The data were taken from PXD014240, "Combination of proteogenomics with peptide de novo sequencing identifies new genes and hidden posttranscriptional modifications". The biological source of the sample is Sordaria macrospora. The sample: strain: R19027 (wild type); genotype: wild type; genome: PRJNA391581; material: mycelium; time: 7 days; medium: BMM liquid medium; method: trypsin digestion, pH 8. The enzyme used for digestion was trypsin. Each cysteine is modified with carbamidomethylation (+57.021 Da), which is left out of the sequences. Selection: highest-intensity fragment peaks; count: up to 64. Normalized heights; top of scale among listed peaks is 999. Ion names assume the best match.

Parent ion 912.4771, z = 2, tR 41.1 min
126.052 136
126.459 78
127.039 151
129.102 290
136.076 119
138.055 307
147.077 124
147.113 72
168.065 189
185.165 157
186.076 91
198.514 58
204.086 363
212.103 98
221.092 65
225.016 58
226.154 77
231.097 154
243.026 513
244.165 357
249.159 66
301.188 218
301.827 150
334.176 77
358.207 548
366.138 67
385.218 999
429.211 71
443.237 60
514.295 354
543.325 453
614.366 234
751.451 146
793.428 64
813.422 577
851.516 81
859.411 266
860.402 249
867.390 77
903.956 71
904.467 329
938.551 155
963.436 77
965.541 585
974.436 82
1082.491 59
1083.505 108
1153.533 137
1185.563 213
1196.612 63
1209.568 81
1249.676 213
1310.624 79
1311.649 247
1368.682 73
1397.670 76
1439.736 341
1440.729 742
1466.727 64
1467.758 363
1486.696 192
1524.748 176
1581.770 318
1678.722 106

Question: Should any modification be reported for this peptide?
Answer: Yes, it has deamidation on N3.

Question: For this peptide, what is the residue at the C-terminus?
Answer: The residue is lysine (K).

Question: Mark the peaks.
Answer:
y1 +K 147.113
y2 +P 244.165
y3 +G 301.188
y4 +G 358.207
y6 +GV 514.295
y9 +CAN 859.411
y10 +D 974.436
y15 1439.736
b3 +RIN[+0.9840] 385.218
b7 751.451
b9 +VD 965.541
b11 +CA 1196.612
b14 +NGV 1466.727
y1-18 129.102
y2-18 226.154
precursor-17^2 903.956
GGP internal 212.103

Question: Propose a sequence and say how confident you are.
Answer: RIN[+0.9840]GPLVVDCANGVGGPK [high]

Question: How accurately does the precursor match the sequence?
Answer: Compared with the calculated m/z (912.4753), the error amounts to +2.0 ppm.